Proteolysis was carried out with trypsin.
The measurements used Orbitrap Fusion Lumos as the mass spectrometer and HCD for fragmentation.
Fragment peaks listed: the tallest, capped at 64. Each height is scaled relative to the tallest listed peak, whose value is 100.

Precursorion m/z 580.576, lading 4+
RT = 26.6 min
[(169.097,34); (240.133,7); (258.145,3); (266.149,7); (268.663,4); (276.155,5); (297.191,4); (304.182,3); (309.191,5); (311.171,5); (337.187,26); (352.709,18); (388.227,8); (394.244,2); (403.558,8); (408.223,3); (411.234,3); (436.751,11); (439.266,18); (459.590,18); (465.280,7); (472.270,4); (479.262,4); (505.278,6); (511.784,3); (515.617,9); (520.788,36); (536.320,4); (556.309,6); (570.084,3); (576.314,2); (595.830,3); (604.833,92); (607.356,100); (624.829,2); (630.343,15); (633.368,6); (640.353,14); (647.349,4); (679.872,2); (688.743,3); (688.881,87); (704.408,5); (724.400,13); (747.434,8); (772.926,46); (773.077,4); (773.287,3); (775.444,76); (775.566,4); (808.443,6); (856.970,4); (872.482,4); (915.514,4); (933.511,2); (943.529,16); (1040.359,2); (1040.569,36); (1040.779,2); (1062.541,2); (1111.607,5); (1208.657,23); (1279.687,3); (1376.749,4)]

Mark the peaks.
internal-PA 169.097
internal-PAA 240.133
y2-18 258.145
internal-PAP 266.149
b6^2 268.663
y2 276.155
b3 297.191
b7^2 304.182
internal-PAAA 311.171
internal-APAP 337.187
b8^2 352.709
b9^2 388.227
y10^3 403.558
internal-PAAAP 408.223
internal-PAK(gg) 411.234
b10^2 436.751
b5 439.266
y12^3 459.590
b11^2 472.270
internal-PAAAPA 479.262
internal-PAPAPA 505.278
b12-18^2 511.784
y14^3 515.617
b12^2 520.788
b6 536.320
b13^2 556.309
precursor-17^4 576.314
b14-18^2 595.830
b14^2 604.833
b7 607.356
y5 630.343
b15^2 640.353
b16-18^2 679.872
b16^2 688.881
b8 704.408
b17^2 724.400
y14^2 772.926
b9 775.444
y15^2 808.443
y16^2 856.970
b10 872.482
b11 943.529
b12 1040.569
b13 1111.607
b14 1208.657
y11 1279.687
b16 1376.749

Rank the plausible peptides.
- KPAAAPAPAPAPAPAPAK(gg)PKEEK, 98%